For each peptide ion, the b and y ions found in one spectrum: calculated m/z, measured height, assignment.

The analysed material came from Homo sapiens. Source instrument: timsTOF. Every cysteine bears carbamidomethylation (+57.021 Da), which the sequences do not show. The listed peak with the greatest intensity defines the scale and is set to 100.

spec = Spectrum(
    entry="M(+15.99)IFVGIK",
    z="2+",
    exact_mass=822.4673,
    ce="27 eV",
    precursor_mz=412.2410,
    mz_array=[260.197,261.127,317.218,408.195,416.287,507.264,563.355,564.285,676.439],
    intensity_array=[62.99,85.84,51.17,22.84,78.76,85.84,79.54,40.94,100.00],
    annotation=["y2","b2","y3","b3","y4","b4","y5","b5","y6"]
)

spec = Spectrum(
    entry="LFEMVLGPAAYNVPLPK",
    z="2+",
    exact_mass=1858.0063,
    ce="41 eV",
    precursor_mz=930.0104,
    mz_array=[244.166,261.160,357.250,390.202,454.302,521.243,553.371,620.311,667.414,733.395,790.417,830.477,887.470,901.514,958.507,972.551,1029.544,1069.604,1126.625,1192.607,1239.710,1338.778,1405.718,1469.818,1598.861,1615.855],
    intensity_array=[19.90,29.13,9.23,64.50,75.15,46.04,8.71,57.23,8.06,34.59,27.17,14.43,5.72,4.29,4.94,4.55,7.80,100.00,57.86,4.81,37.33,13.53,14.17,5.98,5.07,4.29],
    annotation=["y2","b2","y3","b3","y4","b4","y5","b5","y6","b6","b7","y7","b8","y8","b9","y9","b10","y10","y11","b11","y12","y13","b13","y14","y15","b15"]
)

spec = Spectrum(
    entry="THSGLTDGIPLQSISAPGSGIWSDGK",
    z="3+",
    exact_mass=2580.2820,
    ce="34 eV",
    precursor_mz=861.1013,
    mz_array=[319.161,406.193,425.209,490.246,496.251,502.246,537.764,546.788,581.280,592.273,597.299,610.817,637.822,654.333,710.875,745.368,754.391,762.378,769.348,789.910,838.436,849.410,850.436,882.432,906.432,910.463,938.974,995.516,1003.484,1074.521,1088.555,1092.568,1161.553,1189.585,1218.095,1220.627,1274.638,1307.659,1361.670,1420.743,1489.728,1507.775],
    intensity_array=[32.64,27.69,35.55,30.18,22.73,78.52,67.77,33.47,40.09,42.97,19.42,55.37,42.14,56.20,50.00,44.21,37.60,15.28,34.30,30.18,18.18,23.96,50.39,100.00,17.36,45.87,28.10,27.69,88.43,13.22,30.98,21.90,40.50,35.55,32.64,20.25,19.42,12.40,15.28,18.18,29.35,15.28],
    annotation=["y3","y4","y8^2","b10^2","b5","y10^2","y11^2","b11^2","y12^2","y5","b6","b12^2","y13^2","b13^2","b14^2","y15^2","b15^2","y7","b8","b16^2","b17^2","y8","y17^2","b9","y9","b19^2","b20^2","b21^2","y10","y11","b22^2","b11","y12","b24^2","b25^2","b12","y13","b13","y14","b14","y15","b15"]
)

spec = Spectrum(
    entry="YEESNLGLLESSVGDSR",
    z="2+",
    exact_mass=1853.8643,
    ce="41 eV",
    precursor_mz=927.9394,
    mz_array=[262.151,293.113,377.178,422.156,434.199,509.188,533.268,620.300,623.231,707.332,736.315,793.336,836.374,906.420,949.458,1019.504,1062.543,1119.564,1232.648,1235.579,1346.691,1433.723,1562.766,1593.728],
    intensity_array=[53.22,76.90,61.52,55.13,59.62,62.84,56.40,73.73,51.90,100.00,46.80,56.40,75.00,44.24,35.25,41.67,39.11,44.87,33.33,27.56,22.44,23.72,42.94,23.07],
    annotation=["y2","b2","y3","b3","y4","b4","y5","y6","b5","y7","b6","b7","y8","b8","y9","b9","y10","y11","y12","b11","y13","y14","y15","b15"]
)

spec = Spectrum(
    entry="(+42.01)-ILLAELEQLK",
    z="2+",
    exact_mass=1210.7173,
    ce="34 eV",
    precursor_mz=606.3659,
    mz_array=[260.197,269.186,382.270,388.255,453.307,517.298,582.350,630.382,695.434,759.425,824.476,830.462,943.546,1056.630,1065.619],
    intensity_array=[14.53,39.33,19.67,31.25,25.00,17.09,13.05,19.67,15.81,25.56,13.78,30.52,100.00,10.48,13.42],
    annotation=["y2","b2","b3","y3","b4","y4","b5","y5","b6","y6","b7","y7","y8","y9","b9"]
)

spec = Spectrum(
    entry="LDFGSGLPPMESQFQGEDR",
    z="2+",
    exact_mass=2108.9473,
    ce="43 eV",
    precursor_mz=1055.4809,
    mz_array=[290.146,476.210,577.262,604.269,690.346,787.398,966.428,1015.492,1095.470,1323.563,1420.616],
    intensity_array=[58.20,80.81,31.64,16.38,100.00,27.12,27.12,23.73,38.99,27.69,35.03],
    annotation=["y2","y4","b6","y5","b7","b8","y8","b10","y9","y11","y12"]
)

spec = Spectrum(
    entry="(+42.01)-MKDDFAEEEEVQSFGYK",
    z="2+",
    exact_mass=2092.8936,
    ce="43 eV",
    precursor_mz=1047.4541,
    mz_array=[532.207,601.298,679.276,729.357,750.313,828.425,879.355,1008.398,1215.553,1266.483,1365.552,1415.633],
    intensity_array=[73.49,68.36,100.00,53.08,70.41,55.08,68.36,22.45,74.51,47.95,25.51,51.03],
    annotation=["b4","y5","b5","y6","b6","y7","b7","b8","y10","b10","b11","y12"]
)

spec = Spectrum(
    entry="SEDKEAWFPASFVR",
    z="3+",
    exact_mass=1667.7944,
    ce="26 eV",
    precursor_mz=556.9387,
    mz_array=[338.692,412.227,421.256,423.685,497.219,508.288,545.746,579.325,581.264,589.246,660.284,676.378,726.867,823.446,846.363,993.431,1080.562],
    intensity_array=[98.14,51.32,12.56,34.55,27.22,30.64,26.17,36.91,45.80,23.82,10.99,100.00,23.56,10.73,43.97,48.68,13.09],
    annotation=["y6^2","y7^2","y3","b7^2","b8^2","y4","b9^2","y5","b10^2","b5","b6","y6","y12^2","y7","b7","b8","y9"]
)

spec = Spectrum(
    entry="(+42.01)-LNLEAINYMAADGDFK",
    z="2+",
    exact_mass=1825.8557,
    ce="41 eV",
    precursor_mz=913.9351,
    mz_array=[270.145,294.181,383.229,409.208,466.230,512.271,581.257,583.309,652.294,696.393,723.331,810.436,854.371,973.499,1017.435,1104.539,1131.478,1175.577,1244.562,1246.614,1315.599,1418.662,1444.641,1533.689,1557.725,1671.768],
    intensity_array=[67.97,8.07,45.97,2.80,22.09,43.51,24.72,100.00,53.17,42.41,46.80,17.76,45.46,24.22,30.66,3.74,52.78,6.12,37.82,3.91,14.44,2.72,13.93,3.31,7.98,5.61],
    annotation=["b2","y2","b3","y3","y4","b4","y5","b5","y6","b6","y7","b7","y8","b8","y9","b9","y10","b10","y11","b11","y12","b13","y13","b14","y14","y15"]
)

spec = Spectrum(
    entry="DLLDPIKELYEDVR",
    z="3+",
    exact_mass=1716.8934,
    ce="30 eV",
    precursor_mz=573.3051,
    mz_array=[229.118,274.187,389.214,518.257,526.275,554.282,631.343,681.320,688.856,745.398,794.404,923.447,924.504,1051.542],
    intensity_array=[50.00,60.55,38.04,41.55,100.00,18.31,68.31,50.68,54.25,86.62,35.21,20.42,50.00,26.76],
    annotation=["b2","y2","y3","y4","y8^2","b5","y10^2","y5","y11^2","y12^2","y6","y7","b8","y8"]
)

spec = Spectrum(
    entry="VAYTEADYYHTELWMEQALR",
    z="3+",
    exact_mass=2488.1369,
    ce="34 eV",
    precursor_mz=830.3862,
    mz_array=[288.203,334.176,435.224,467.234,487.299,564.266,588.298,607.262,616.341,635.304,707.351,722.307,747.382,750.330,778.849,788.882,870.414,913.394,927.928,933.461,963.446,1001.930,1027.967,1046.545,1076.457,1078.491,1101.478,1160.023,1195.542,1276.635,1413.694,1556.690],
    intensity_array=[53.91,39.45,36.67,85.01,75.00,56.69,77.25,31.67,43.33,27.78,46.66,48.34,100.00,23.33,41.11,48.88,27.78,50.00,66.11,16.11,23.89,45.00,77.25,17.22,43.90,19.45,42.77,83.35,46.12,15.00,23.33,23.33],
    annotation=["y2","b3","b4","y7^2","y4","b5","y9^2","b10^2","y5","b6","y11^2","b12^2","y6","b7","b13^2","y12^2","y13^2","b8","y14^2","y7","y15^2","b16^2","y16^2","y8","b9","y17^2","b18^2","y18^2","y19^2","y10","y11","b13"]
)